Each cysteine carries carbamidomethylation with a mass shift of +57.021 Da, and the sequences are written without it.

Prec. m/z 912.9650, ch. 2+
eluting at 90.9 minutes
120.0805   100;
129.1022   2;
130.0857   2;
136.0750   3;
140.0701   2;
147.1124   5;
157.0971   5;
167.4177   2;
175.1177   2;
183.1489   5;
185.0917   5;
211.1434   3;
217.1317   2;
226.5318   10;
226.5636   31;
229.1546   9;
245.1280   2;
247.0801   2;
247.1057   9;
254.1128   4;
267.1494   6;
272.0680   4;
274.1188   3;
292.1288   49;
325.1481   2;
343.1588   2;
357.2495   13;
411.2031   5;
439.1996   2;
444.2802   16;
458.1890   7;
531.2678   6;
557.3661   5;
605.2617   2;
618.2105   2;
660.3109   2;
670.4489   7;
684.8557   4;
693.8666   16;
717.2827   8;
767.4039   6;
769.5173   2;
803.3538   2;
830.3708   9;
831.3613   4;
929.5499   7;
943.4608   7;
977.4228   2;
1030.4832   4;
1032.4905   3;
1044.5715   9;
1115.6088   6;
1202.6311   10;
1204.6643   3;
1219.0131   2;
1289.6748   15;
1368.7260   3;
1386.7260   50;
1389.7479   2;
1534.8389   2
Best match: SGFFPSSADCVIISPIK (confidence 99%)
Molecular formula: C83H129N19O25S | Monoisotopic mass: 1823.9128 Da | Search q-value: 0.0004 | Source protein: 2-C-methyl-D-erythritol 2,4-cyclodiphosphate synthase (ispF, A0AAE5XCH9) | Precursor neutral mass: 1823.915 Da
Matched peaks: [(120.0805, "imm. F"), (129.1022, "y1-H2O"), (130.0857, "y1-NH3"), (147.1124, "y1"), (157.0971, "int(PS-CO)"), (183.1489, "int(PI-CO)"), (185.0917, "int(PS)"), (211.1434, "int(PI)"), (217.1317, "int(FP-CO)"), (245.1280, "int(FP)"), (274.1188, "b3-H2O"), (292.1288, "b3"), (343.1588, "int(PSSA)"), (357.2495, "y3"), (411.2031, "a4"), (439.1996, "b4"), (444.2802, "y4"), (458.1890, "int(PSSAD)"), (557.3661, "y5"), (670.4489, "y6"), (684.8557, "y13-H2O(2+)"), (693.8666, "y13(2+)"), (767.4039, "y14(2+)"), (769.5173, "y7"), (929.5499, "y8"), (1044.5715, "y9"), (1115.6088, "y10"), (1202.6311, "y11"), (1289.6748, "y12"), (1368.7260, "y13-H2O"), (1386.7260, "y13")]

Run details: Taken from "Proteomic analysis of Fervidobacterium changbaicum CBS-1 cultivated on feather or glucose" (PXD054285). Organism of origin: Fervidobacterium changbaicum. Digestion enzyme: trypsin. Tandem mass spectra were obtained on Orbitrap Exploris 480.